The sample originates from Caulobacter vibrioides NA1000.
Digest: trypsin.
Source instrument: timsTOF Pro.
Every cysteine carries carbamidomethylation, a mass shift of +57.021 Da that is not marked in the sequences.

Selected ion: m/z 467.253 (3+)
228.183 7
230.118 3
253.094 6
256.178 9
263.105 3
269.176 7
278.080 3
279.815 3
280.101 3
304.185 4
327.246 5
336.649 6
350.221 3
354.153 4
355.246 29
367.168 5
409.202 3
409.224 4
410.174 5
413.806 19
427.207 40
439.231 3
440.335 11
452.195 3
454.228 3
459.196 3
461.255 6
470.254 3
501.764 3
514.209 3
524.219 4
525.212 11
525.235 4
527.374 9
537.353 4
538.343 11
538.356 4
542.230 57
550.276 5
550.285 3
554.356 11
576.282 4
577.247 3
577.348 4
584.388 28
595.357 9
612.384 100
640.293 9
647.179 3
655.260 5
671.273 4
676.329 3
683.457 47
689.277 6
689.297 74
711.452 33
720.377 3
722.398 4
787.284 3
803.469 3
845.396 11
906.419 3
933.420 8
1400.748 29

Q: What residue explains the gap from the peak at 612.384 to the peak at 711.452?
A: The separation is 99.068, consistent with valine (V) at residue mass 99.068.

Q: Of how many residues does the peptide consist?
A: The peptide is 12 residues long.

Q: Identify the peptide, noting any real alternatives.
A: RVVLSGVFDHDR, secure, 99%

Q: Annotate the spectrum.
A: 612.384 is b6, 689.297 is y5, 542.230 is y4, 683.457 is a7, 427.207 is y3, 711.452 is b7, 355.246 is b3, 584.388 is a6, 845.396 is y7, 538.343 is b5-NH3, 525.212 is y4-NH3, 595.357 is b6-NH3, 256.178 is b2, 269.176 is b5-H2O^2, 228.183 is a2, 253.094 is internal DH, 461.255 is p-H2O^3, 410.174 is y3-NH3, 327.246 is a3, 537.353 is b5-H2O, 524.219 is y4-H2O, 263.105 is y4-NH3^2, 409.202 is y3-H2O

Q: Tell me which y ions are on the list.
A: y3, y4, y5 and y7.

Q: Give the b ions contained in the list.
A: b2, b3, b6 and b7.